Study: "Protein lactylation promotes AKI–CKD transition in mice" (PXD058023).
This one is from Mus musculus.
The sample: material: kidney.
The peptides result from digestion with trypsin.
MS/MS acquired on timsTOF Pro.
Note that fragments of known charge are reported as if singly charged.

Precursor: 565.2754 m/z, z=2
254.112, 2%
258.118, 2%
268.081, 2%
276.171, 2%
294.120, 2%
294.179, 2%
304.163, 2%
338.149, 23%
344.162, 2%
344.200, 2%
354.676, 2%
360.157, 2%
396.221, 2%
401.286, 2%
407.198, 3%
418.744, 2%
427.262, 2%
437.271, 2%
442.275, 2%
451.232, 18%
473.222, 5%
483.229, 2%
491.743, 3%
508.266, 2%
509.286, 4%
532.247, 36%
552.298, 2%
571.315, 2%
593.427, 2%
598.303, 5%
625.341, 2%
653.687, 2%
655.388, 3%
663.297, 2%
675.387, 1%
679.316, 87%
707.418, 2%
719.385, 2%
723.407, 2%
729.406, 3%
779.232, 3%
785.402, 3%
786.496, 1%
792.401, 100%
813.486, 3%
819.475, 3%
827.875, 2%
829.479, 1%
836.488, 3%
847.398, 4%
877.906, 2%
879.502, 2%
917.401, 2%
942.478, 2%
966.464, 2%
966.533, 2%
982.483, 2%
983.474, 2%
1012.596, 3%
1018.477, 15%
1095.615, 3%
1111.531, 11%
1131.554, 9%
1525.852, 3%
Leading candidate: FW(kyn)LFGGNER [fairly confident]
Mods: oxidation to kynurenine on W2
Chemical formula: C53H72N14O14
Calculated mass: 1128.5352 Da
Intensity explained: 66%
Cleavages seen: 5 of 8
Peaks accounted for: 304.163 is y2 +ER, 532.247 is y5 +GGN, 679.316 is y6 +F, 792.401 is y7 +L, 982.483 is y8 +W(kyn), 491.743 is y8++, 338.149 is b2 +FW(kyn), 451.232 is b3 +L, 598.303 is b4 +F, 258.118 is y5-NH3++, 483.229 is y8-NH3++